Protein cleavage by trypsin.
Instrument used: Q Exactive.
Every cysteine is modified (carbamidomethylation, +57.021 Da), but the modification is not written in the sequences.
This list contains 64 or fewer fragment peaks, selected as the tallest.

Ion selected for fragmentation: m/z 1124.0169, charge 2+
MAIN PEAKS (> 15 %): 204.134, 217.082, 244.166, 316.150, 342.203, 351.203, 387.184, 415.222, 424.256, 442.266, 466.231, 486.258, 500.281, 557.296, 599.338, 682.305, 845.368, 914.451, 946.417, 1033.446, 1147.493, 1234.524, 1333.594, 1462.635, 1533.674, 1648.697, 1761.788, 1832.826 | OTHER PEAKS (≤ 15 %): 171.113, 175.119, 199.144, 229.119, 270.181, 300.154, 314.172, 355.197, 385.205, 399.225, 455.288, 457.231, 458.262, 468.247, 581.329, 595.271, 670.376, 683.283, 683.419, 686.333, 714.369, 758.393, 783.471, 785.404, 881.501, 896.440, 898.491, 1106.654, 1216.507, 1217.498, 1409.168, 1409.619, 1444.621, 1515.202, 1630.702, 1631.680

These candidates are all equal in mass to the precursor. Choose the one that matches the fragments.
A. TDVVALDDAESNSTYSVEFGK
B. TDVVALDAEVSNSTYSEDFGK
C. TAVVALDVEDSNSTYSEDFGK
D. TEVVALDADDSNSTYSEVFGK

Result: B, TDVVALDAEVSNSTYSEDFGK.

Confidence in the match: almost certain
Assignments:
y(2): 204.134
y(3): 351.203
y(4): 466.231
y(5): 595.271
y(6): 682.305
y(7): 845.368
y(8): 946.417
y(9): 1033.446
y(10): 1147.493
y(11): 1234.524
y(12): 1333.594
y(13): 1462.635
y(14): 1533.674
y(15): 1648.697
y(16): 1761.788
y(17): 1832.826
b(2): 217.082
b(3): 316.150
b(4): 415.222
b(5): 486.258
b(6): 599.338
b(7): 714.369
b(8): 785.404
b(9): 914.451
y(11)-H2O: 1216.507
y(11)-NH3: 1217.498
y(13)-H2O: 1444.621
y(15)-H2O: 1630.702
y(15)-NH3: 1631.680
b(5)-H2O: 468.247
b(6)-H2O: 581.329
b(9)-H2O: 896.440
a(5): 458.262
internal VA: 171.113
internal VV: 199.144
internal LD: 229.119
internal VVA: 270.181
internal ALD: 300.154
internal DVV: 314.172
internal VALD: 399.225